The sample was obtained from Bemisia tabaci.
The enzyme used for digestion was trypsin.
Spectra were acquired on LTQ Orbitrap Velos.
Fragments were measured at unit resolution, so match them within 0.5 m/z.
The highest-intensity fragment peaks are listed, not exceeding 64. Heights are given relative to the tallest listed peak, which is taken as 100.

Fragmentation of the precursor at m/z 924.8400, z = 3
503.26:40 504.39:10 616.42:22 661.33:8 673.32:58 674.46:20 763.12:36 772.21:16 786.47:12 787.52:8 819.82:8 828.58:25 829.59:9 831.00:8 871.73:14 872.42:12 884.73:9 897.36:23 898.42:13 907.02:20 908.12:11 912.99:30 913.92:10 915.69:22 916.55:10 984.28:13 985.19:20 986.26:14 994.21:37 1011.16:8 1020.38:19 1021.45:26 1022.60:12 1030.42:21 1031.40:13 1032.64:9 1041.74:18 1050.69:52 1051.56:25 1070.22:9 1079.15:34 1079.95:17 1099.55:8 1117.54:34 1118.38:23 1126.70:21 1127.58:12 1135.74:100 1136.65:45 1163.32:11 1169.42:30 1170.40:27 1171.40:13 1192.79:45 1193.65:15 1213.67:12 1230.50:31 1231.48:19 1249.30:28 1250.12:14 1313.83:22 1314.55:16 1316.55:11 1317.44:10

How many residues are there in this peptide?
It contains 26 residues.

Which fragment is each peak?
503.26 y4, 616.42 y5, 673.32 y6, 786.47 y7, 1030.42 y9, 1117.54 y10, 1230.50 y11, 772.21 b15^2, 828.58 b16^2, 994.21 b19^2, 1050.69 b20^2, 1079.15 b21^2, 1135.74 b22^2, 1192.79 b23^2, 1249.30 b24^2, 1099.55 y10-18, 763.12 b15-18^2, 1070.22 b21-18^2, 1313.83 b25^2 or y25-18^2, 504.39 y4+i, 674.46 y6+i, 1031.40 y9+i, 1118.38 y10+i, 1231.48 y11+i

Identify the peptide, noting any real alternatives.
KAMLQDLAILTGSTVISDEIGLNIEK
Conf.: 99%